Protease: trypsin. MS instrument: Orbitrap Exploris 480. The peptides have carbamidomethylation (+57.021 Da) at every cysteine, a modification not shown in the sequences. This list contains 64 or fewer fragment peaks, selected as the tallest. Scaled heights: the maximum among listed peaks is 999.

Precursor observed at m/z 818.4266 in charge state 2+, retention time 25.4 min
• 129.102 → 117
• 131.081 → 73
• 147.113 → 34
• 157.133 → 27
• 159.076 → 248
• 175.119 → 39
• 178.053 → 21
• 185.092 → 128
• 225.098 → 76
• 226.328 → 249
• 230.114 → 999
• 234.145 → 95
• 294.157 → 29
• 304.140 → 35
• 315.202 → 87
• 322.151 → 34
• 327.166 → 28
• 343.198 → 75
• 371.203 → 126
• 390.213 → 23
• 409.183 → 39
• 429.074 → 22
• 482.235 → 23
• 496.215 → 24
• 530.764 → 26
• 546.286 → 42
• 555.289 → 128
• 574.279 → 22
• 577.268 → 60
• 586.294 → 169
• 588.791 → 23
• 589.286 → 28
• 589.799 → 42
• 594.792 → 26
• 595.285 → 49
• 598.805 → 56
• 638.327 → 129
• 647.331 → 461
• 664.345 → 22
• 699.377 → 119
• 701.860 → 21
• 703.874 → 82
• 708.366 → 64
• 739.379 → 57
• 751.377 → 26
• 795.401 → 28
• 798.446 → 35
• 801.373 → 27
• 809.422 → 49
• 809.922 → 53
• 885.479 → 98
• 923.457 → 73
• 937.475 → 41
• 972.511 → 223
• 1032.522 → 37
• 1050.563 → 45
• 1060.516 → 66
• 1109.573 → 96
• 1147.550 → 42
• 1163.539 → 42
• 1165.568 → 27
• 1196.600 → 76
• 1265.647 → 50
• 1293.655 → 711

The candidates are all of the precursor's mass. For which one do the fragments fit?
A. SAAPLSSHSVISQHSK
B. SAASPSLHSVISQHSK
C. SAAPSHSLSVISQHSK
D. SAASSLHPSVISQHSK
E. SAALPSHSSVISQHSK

Candidate E, SAALPSHSSVISQHSK. Matched b and y fragment ions: 21 for A, 16 for B, 17 for C, 16 for D and 24 for E.

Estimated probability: 99%
Fragment matches: {"147.113": "y1+ +K", "234.145": "y2+ +S", "371.203": "y3+ +H", "586.294": "y5+ +SQ", "699.377": "y6+ +I", "798.446": "y7+ +V", "885.479": "y8+ +S", "972.511": "y9+ +S", "1109.573": "y10+ +H", "555.289": "y10++", "1196.600": "y11+ +S", "598.805": "y11++", "1293.655": "y12+ +P", "647.331": "y12++", "703.874": "y13++ +L", "159.076": "b2+ +SA", "230.114": "b3+ +A", "343.198": "b4+ +L", "664.345": "b7+ +PSH", "751.377": "b8+ +S", "937.475": "b10+ +SV", "1050.563": "b11+ +I", "1265.647": "b13+ +SQ", "701.860": "b14++ +H", "129.102": "y1-H2O+", "482.235": "y4-NH3+", "546.286": "y10-H2O++", "589.799": "y11-H2O++", "638.327": "y12-H2O++", "131.081": "a2+", "315.202": "a4+", "809.422": "precursor-H2O++", "185.092": "internal-PS", "225.098": "internal-SH", "304.140": "internal-PSH-H2O", "322.151": "internal-PSH", "409.183": "internal-PSHS", "496.215": "internal-PSHSS", "595.285": "internal-PSHSSV", "809.922": "precursor-H2O++ iso1"}